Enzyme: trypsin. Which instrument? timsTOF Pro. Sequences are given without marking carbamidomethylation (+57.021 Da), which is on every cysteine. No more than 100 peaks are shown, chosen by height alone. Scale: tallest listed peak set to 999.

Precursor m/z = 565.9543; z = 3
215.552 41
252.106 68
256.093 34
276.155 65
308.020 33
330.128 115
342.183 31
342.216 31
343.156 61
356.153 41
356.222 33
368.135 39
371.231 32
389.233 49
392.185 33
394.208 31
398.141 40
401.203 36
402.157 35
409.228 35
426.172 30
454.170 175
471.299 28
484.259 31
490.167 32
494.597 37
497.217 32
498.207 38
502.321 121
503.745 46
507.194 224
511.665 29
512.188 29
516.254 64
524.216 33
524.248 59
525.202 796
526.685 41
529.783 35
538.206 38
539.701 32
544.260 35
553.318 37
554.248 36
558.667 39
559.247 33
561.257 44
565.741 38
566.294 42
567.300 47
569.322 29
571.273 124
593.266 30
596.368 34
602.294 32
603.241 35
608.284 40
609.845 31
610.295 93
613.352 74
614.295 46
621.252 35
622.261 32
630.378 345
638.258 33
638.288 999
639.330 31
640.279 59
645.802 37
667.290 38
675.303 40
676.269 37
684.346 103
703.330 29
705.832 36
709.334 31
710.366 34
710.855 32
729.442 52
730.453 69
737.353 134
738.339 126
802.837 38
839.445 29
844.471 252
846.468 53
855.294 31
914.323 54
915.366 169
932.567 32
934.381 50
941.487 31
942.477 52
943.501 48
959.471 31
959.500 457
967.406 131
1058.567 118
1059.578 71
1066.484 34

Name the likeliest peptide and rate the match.
NHDSAIVDDVQILEK
Confidence: near certain, 99%

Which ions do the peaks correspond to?
638.29,b6
525.20,b5
959.50,y8
630.38,y5
844.47,y7
507.19,b5-H2O
454.17,b4
737.35,b7
967.41,b9
502.32,y4
1058.57,y9
330.13,int VDD
610.30,a6
613.35,y5-NH3
1059.58,y9 iso1
252.11,b2
276.16,y2
343.16,int DVQ
729.44,y6
942.48,y8-NH3
389.23,y3
645.80,b12-NH3²⁺
529.78,y9²⁺
621.25,b6-NH3
1066.48,b10
356.22,y6-H2O²⁺
710.86,b13²⁺
371.23,y3-H2O
941.49,y8-H2O
426.17,a4

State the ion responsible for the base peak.
What appears at m/z 638.288 is b6, namely the first 6 residues (NHDSAI), charge 1+.

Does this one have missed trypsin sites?
It has none.